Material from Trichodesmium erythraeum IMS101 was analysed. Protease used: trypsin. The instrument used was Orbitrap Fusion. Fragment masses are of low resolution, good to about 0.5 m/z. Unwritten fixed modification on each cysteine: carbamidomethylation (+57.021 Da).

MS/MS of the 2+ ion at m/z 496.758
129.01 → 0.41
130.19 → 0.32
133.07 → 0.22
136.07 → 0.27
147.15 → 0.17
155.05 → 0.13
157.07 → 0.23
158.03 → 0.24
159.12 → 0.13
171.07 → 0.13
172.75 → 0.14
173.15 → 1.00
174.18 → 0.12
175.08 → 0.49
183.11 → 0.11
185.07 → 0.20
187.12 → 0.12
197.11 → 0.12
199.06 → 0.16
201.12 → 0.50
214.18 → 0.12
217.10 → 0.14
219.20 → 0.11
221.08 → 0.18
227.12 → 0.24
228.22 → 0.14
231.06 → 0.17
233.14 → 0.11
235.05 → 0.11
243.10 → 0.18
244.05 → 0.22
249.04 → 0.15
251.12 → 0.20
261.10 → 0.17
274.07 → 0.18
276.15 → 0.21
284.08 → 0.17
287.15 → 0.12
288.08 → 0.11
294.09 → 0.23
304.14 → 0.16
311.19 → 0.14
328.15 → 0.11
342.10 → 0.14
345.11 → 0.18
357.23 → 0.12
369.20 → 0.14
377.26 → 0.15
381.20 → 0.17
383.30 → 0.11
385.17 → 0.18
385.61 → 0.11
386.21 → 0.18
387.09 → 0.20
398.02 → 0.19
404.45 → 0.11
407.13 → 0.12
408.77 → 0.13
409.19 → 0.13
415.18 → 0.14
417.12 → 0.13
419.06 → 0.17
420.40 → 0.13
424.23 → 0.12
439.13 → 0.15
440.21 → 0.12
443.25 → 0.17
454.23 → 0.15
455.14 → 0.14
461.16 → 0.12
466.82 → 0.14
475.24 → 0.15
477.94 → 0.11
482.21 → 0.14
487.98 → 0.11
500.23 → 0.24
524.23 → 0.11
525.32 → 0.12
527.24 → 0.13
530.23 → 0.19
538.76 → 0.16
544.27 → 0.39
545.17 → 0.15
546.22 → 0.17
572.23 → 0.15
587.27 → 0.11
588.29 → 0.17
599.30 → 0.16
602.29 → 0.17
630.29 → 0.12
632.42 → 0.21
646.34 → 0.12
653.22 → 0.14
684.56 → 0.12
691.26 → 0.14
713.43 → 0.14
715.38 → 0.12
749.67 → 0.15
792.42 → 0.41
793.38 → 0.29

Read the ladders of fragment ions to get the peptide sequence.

Taking the precursor at m/z 496.758 with its charge of 2+, we get a neutral mass of 991.501 Da.

Here is the y series, read from the C-terminus and starting from water plus a proton (19.018):
y1 147.15: +128.13 = K/Q
y2 294.09: +146.94 = F
y3 381.20: +87.11 = S
y4 544.27: +163.07 = Y
y5 691.26: +146.99 = F
y6 792.42: +101.16 = T
Step from the final y ion to the whole peptide (MH+): 200.09 = a gap that fits A + E, or L/I + S, or T + V (order open)

That gives [gap 200.09]TFYSF(K/Q); these steps do not settle the rest.

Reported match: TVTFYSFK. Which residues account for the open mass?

The gap of 200.09 is TV, calculated 200.116.
Total: 991.501 Da calculated, 991.501 Da from the precursor.

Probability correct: 99%
Peak identities: y1-H2O 129.01; Imm-Y 136.07; y1 147.15; a2 173.15; b2-H2O 183.11; b2 201.12; b3-H2O 284.08; y2 294.09; y3 381.20; precursor-H2O++ 487.98; y4 544.27; y4 13C 545.17; y5 691.26; y6 792.42